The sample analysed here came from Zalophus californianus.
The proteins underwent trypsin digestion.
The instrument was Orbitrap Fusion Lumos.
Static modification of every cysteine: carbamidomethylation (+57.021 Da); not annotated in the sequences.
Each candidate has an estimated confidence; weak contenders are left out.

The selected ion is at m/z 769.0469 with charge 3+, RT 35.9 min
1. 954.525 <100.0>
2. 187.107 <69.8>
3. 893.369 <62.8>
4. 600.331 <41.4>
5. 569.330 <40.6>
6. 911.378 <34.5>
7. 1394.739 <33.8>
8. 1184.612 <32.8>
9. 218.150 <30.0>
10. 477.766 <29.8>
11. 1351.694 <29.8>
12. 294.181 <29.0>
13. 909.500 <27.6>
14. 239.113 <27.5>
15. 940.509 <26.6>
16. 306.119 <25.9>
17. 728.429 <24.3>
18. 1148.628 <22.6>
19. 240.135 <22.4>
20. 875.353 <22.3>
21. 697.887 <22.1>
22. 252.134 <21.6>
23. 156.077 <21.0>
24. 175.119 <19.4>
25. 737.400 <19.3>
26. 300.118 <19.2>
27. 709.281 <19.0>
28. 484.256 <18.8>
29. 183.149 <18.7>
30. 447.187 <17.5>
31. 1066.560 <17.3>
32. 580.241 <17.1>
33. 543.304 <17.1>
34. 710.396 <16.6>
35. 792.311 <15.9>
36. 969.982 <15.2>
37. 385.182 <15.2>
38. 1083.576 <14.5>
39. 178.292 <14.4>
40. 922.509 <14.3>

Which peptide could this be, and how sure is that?
HTEPN(deam)ETTPLTEPEKGPVEAK [fairly high, 95%]

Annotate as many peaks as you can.
m/z 218.150: y(2)
m/z 543.304: y(5)
m/z 600.331: y(6)
m/z 728.429: y(7)
m/z 954.525: y(9)
m/z 477.766: y(9)(2+)
m/z 1083.576: y(10)
m/z 1184.612: y(11)
m/z 1394.739: y(13)
m/z 697.887: y(13)(2+)
m/z 239.113: b(2)
m/z 580.241: b(5)
m/z 709.281: b(6)
m/z 911.378: b(8)
m/z 1066.560: y(10)-NH3
m/z 792.311: b(7)-H2O
m/z 893.369: b(8)-H2O
m/z 447.187: b(8)-H2O(2+)

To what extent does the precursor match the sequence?
Calculated m/z 769.0447 implies an error of +2.9 ppm.

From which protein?
Neural cell adhesion molecule 1 (NCAM1, A0A6J2BWW0), residues 841 to 861.

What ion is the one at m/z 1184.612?
m/z 1184.612 is due to y(11), that is, the last 11 residues (TEPEKGPVEAK), charge 1+.

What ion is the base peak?
m/z 954.525 is assigned as y(9), that is, the last 9 residues (PEKGPVEAK), charge 1+.